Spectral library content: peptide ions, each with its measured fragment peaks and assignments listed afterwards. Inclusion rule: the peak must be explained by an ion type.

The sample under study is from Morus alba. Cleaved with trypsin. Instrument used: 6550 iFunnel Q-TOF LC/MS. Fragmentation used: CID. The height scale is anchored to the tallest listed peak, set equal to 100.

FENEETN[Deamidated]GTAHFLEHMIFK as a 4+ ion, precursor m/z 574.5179
86.095 39 imm L/I
110.070 21 imm H
120.079 100 imm F
249.120 67 a2+
277.117 56 b2+
391.165 20 b3+
520.202 26 b4+
538.303 20 y4+
570.256 73 p-NH3++++
649.249 18 b5+
673.657 25 y17+++
715.858 23 y12++
716.992 20 b18+++
764.369 14 y13-H2O++
773.389 27 y13++
823.903 17 y14++
824.407 20 y14++ iso1
879.418 18 y15-H2O++
888.434 29 y15++
917.505 17 y7+
Estimated confidence: probable, 90%

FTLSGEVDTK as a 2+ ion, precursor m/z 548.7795
86.097 33 imm L/I
120.079 47 imm F
129.102 17 y1-H2O+
147.115 12 y1+
187.070 8 int GE
221.129 36 a2+
231.114 24 b2-H2O+
248.156 45 y2+
249.123 100 b2+
344.195 18 b3-H2O+
424.729 30 y8++
449.242 25 b4+
475.241 25 y9++
539.774 30 p-H2O++
540.267 12 p-NH3++
617.292 7 b6-H2O+
648.324 16 y6+
735.351 49 y7+
830.423 12 y8-H2O+
848.430 97 y8+
949.485 16 y9+
Estimated confidence: secure, 99%

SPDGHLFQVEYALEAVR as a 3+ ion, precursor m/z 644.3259
60.043 16 a1+
70.065 38 imm P
72.080 100 imm V
86.095 42 imm L/I
102.054 40 imm E
136.075 89 imm Y
157.098 20 a2+
175.116 26 y1+
213.087 14 int PD
345.220 45 y3+
346.137 30 int EYA-H2O
364.150 25 int EYA
441.707 39 b8++
474.271 47 y4+
570.334 16 y5-NH3+
587.351 60 y5+
607.279 14 b6+
628.281 16 b11-H2O++
658.389 70 y6+
672.807 14 b12++
821.448 84 y7+
882.414 28 b8+
950.501 27 y8+
1110.521 28 b10+
Estimated confidence: secure, 99%